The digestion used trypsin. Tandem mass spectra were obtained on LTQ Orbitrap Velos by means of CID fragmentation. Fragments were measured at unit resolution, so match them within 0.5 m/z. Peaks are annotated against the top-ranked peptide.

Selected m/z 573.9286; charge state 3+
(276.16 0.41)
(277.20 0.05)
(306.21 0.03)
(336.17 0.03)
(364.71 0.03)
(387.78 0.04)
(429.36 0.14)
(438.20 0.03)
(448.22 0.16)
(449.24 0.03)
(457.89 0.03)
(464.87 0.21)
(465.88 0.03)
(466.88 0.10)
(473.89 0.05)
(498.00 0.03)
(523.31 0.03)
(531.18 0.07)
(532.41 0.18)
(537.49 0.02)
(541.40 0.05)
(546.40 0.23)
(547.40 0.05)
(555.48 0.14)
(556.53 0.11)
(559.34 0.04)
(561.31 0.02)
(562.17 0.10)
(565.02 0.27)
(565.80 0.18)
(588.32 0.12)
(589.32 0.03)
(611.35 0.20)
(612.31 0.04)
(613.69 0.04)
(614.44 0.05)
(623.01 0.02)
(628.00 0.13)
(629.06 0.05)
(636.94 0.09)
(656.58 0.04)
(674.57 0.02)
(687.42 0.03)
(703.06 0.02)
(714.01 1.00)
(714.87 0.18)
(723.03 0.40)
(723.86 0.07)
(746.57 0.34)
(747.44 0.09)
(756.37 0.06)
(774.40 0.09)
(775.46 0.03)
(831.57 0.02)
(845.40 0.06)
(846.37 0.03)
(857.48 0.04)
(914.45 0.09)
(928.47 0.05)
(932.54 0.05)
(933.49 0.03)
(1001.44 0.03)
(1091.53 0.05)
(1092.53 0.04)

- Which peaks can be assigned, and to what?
  - 276.16: y2
- 448.22: y4
- 611.35: y5
- 306.21: y5^2+
- 774.40: y6
- 845.40: y7
- 537.49: y9^2+
- 674.57: y11^2+
- 703.06: y12^2+
- 746.57: y13^2+
- 473.89: b9^2+
- 555.48: b10^2+
- 636.94: b11^2+
- 723.03: b13^2+
- 756.37: y6-H2O
- 857.48: b8-H2O
- 429.36: b8-H2O^2+
- 928.47: b9-H2O
- 464.87: b9-H2O^2+
- 1091.53: b10-H2O
- 546.40: b10-H2O^2+
- 628.00: b11-H2O^2+
- 714.01: b13-H2O^2+
- 449.24: y4 isotope
- 612.31: y5 isotope
- 775.46: y6 isotope
- 846.37: y7 isotope
- 1092.53: b10-H2O isotope

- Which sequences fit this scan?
  EVSGHHVEAYYGDTR (99%)

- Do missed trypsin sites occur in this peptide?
  Missed sites: 0.

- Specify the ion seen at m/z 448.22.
  You are looking at y4 at m/z 448.22, which corresponds to the last 4 residues (GDTR), charge 1+.

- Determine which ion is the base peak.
  The m/z 714.01 peak is b13-H2O^2+, meaning the first 13 residues (EVSGHHVEAYYGD), charge 2+ after loss of water.